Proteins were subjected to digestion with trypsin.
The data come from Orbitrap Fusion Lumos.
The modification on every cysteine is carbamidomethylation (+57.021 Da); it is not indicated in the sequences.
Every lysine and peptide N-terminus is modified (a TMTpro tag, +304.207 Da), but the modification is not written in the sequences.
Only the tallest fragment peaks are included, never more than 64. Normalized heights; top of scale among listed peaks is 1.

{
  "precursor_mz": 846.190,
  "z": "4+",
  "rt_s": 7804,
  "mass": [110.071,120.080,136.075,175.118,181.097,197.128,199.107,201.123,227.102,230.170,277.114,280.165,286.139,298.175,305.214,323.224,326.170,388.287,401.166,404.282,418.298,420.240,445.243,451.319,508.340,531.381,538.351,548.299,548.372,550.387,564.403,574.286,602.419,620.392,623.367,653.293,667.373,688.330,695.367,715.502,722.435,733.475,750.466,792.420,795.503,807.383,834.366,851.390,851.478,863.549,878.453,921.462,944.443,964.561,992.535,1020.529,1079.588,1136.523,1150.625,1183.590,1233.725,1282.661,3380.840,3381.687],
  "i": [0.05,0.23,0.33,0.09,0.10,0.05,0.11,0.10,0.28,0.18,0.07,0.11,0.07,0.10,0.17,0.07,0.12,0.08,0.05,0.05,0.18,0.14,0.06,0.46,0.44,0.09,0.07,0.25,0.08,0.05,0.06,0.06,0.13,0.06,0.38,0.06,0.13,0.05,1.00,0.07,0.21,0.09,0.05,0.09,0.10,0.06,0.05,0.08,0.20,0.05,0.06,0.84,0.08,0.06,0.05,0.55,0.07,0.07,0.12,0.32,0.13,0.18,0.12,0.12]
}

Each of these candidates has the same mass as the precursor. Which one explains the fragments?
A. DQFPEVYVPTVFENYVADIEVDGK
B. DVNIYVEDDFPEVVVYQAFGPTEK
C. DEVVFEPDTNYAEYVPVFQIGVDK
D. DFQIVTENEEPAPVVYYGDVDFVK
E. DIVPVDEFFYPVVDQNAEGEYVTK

Choose A, DQFPEVYVPTVFENYVADIEVDGK.

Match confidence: 0.99
Fragment annotation:
  120.080 F immonium
  136.075 Y immonium
  181.097 int. PT-H2O
  197.128 int. VP
  199.107 int. PT
  201.123 int. TV
  227.102 int. PE
  280.165 int. VPT-H2O
  286.139 int. VAD
  298.175 int. VPT
  305.214 cleaved tag
  326.170 int. PEV
  401.166 int. EVDG
  420.240 b1
  445.243 int. PTVF
  451.319 y1
  508.340 y2
  548.299 b2
  574.286 int. PTVFE
  623.367 y3
  667.373 a3
  688.330 int. PTVFEN
  695.367 b3
  722.435 y4
  792.420 b4
  851.478 y5
  921.462 b5
  964.561 y6
  992.535 a6
  1020.529 b6
  1079.588 y7
  1150.625 y8
  1183.590 b7
  1282.661 b8